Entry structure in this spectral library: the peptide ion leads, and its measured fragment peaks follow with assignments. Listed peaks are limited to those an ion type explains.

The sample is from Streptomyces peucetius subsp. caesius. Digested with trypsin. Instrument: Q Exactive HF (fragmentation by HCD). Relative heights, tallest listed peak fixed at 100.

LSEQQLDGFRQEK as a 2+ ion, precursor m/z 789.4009
(129.103 31) [y1-H2O]
(147.113 16) [y1]
(173.129 23) [a2]
(183.113 27) [b2-H2O]
(201.123 35) [b2]
(217.082 18) [SE internal]
(240.098 42) [EQ-H2O internal]
(258.109 18) [EQ internal]
(286.140 19) [LDG internal]
(312.156 43) [b3-H2O]
(345.142 17) [SEQ internal]
(560.316 16) [y4]
(732.859 24) [y12²⁺]
(747.384 16) [y6-NH3]
(764.405 100) [y6]
(879.431 71) [y7]
(992.515 66) [y8]
(1103.552 17) [y9-NH3]
(1120.574 42) [y9]
Confidence: confident, 99%

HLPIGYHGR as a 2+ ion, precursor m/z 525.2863
(86.097 14) [immonium L/I]
(110.072 52) [immonium H]
(136.076 3) [immonium Y]
(158.092 2) [y1-NH3]
(175.119 10) [y1]
(223.156 100) [a2]
(251.150 70) [b2]
(352.172 3) [y3-NH3]
(400.217 6) [y7²⁺]
(589.287 6) [y5]
(702.374 4) [y6]
(782.402 6) [y7-NH3]
(799.422 94) [y7]
(912.501 3) [y8]
Confidence: confident, 99%

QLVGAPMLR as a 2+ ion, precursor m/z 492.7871
(70.066 27) [immonium P]
(72.082 100) [immonium V]
(86.097 43) [immonium L/I]
(101.071 9) [a1]
(175.119 25) [y1]
(214.155 28) [a2]
(224.140 25) [b2-H2O]
(225.127 7) [b2-NH3]
(242.150 10) [b2]
(258.652 9) [y4²⁺]
(324.192 13) [b3-NH3]
(381.214 9) [b4-NH3]
(483.782 13) [precursor-H2O²⁺]
(499.267 7) [y4-NH3]
(516.297 36) [y4]
(644.356 49) [y6]
(743.424 38) [y7]
Confidence: confident, 99%

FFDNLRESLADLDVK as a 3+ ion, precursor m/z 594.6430
(129.102 58) [y1-H2O]
(130.086 43) [y1-NH3]
(147.113 67) [y1]
(201.123 18) [SL internal]
(228.172 18) [y2-H2O]
(229.119 20) [DL internal]
(246.182 100) [y2]
(267.150 98) [a2]
(295.144 11) [b2]
(361.208 23) [y3]
(415.181 14) [ADLD internal]
(474.293 23) [y4]
(589.318 18) [y5]
(660.355 19) [y6]
(686.875 10) [y12²⁺]
(744.389 53) [y13²⁺]
(817.917 20) [y14²⁺]
(818.424 24) [y14²⁺+i]
(989.506 11) [y9]
Confidence: confident, 99%